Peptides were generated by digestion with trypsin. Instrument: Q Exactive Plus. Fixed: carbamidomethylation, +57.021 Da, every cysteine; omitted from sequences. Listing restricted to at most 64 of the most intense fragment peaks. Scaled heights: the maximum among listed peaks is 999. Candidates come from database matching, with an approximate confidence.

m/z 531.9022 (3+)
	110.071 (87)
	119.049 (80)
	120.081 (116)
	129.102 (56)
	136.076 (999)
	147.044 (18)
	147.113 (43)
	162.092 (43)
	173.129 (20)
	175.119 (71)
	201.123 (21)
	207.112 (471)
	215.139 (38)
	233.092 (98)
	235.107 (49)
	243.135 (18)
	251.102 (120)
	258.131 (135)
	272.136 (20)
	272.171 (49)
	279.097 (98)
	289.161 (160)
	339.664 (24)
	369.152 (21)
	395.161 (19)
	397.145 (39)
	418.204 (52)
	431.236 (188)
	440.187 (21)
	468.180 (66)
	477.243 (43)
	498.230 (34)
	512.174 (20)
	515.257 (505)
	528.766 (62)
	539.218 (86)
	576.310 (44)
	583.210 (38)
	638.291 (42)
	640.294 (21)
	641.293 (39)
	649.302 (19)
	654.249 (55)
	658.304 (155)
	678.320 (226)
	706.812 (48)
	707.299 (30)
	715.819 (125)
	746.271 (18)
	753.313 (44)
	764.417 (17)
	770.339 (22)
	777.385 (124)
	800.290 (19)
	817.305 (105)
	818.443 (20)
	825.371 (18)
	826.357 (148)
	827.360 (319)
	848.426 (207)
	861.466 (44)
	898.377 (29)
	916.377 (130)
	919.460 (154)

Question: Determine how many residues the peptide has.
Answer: It contains 14 residues.

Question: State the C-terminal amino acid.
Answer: Arginine (R).

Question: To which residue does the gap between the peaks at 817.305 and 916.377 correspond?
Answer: The observed gap, 99.072, agrees with the residue mass of valine (V), 99.068.

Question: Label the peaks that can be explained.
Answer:
y1 +R	175.12
y2 +N	289.16
y3 +E	418.20
y4 +P	515.26
y4^2	258.13
y5 +Y	678.32
y5^2	339.66
y6 +V	777.39
y7 +A	848.43
y8 +A	919.46
y9^2 +H	528.77
y12^2 +SGD	658.30
y13^2 +D	715.82
b2 +YD	279.10
b7	746.27
b8 +A	817.31
b9 +V	916.38
y2-NH3	272.14
y4-NH3	498.23
y12-H2O^2	649.30
y13-H2O^2	706.81
y13-NH3^2	707.30
b9-H2O	898.38
a2	251.10
int(SGDH)	397.15
imm. H	110.07
imm. Y	136.08

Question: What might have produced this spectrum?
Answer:
1. YDSGDHAAVYPENR | 99%